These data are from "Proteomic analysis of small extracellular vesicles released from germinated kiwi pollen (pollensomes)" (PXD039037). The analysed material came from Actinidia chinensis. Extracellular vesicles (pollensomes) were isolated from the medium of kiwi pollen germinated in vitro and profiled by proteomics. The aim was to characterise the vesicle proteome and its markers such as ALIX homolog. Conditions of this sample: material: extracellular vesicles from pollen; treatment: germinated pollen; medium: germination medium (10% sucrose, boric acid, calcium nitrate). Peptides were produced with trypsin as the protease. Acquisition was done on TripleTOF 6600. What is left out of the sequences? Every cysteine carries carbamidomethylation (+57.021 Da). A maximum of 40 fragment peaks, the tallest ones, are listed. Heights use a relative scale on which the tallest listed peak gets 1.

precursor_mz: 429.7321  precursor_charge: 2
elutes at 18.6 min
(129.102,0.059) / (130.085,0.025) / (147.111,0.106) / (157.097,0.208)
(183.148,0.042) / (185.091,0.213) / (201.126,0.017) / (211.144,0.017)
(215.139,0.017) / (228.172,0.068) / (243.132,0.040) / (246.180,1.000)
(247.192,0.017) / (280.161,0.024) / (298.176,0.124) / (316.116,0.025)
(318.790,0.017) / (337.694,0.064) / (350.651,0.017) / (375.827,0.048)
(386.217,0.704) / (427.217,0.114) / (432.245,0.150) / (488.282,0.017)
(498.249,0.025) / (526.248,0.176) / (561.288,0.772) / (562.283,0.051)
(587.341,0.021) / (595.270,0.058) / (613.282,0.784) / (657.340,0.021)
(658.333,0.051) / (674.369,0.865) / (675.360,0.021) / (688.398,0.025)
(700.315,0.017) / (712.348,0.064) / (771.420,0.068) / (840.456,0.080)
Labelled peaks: 147.111 y1 +K, 246.180 y2 +V, 432.245 y4 +AD, 561.288 y5 +E, 674.369 y6 +I, 337.694 y6^2+, 771.420 y7 +P, 386.217 y7^2+, 185.091 b2 +SP, 298.176 b3 +I, 427.217 b4 +E, 498.249 b5 +A, 613.282 b6 +D, 712.348 b7 +V, 129.102 y1-H2O, 130.085 y1-NH3, 228.172 y2-H2O, 657.340 y6-NH3, 280.161 b3-H2O, 595.270 b6-H2O, 157.097 a2, 183.148 int PI-CO, 211.144 int PI, 215.139 int IE-CO, 243.132 int IE, 526.248 int PIEAD
Top candidate: SPIEADVK (prob. 99%)
Elemental formula: C37H63N9O14; Monoisotopic mass: 857.4494 Da; Precursor mass error: +0.2 ppm; Bond coverage: 7 of 7; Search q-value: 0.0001; Source protein: Sucrose-phosphate synthase (CEY00_Acc06472, A0A2R6RG28); Location: 904-911; Protein's organism: Actinidia chinensis; Neutral mass: 857.450 Da